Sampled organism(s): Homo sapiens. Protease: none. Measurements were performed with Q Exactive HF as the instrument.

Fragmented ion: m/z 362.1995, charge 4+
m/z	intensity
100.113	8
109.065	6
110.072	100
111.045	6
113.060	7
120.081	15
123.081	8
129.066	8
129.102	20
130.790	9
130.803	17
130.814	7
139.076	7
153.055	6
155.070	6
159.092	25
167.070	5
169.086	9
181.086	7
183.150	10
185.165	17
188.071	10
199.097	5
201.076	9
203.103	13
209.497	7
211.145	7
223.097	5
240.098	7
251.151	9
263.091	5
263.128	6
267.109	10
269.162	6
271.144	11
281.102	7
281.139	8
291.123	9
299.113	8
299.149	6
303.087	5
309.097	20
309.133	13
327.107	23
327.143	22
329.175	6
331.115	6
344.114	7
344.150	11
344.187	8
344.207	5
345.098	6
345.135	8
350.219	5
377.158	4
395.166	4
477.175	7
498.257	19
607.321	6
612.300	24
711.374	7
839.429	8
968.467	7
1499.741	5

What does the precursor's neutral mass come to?
1444.769 Da, where the mass equals 4 times (m/z − 1.00728).

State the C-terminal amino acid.
W, tryptophan.

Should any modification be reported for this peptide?
No reportable modification.

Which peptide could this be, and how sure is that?
KVIHEQVNHRW
Estimated confidence: very strong

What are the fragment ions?
498.257 is y3 | 612.300 is y4 | 711.374 is y5 | 839.429 is y6 | 968.467 is y7 | 211.145 is b2-NH3 | 350.219 is VIH internal | 377.158 is HEQ-H2O internal | 395.166 is HEQ internal | 110.072 is imm. H | 159.092 is imm. W

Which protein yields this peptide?
DNA topoisomerase 2-alpha (TOP2A, P11388), residues 287 to 297.

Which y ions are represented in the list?
y3, y4, y5, y6 and y7.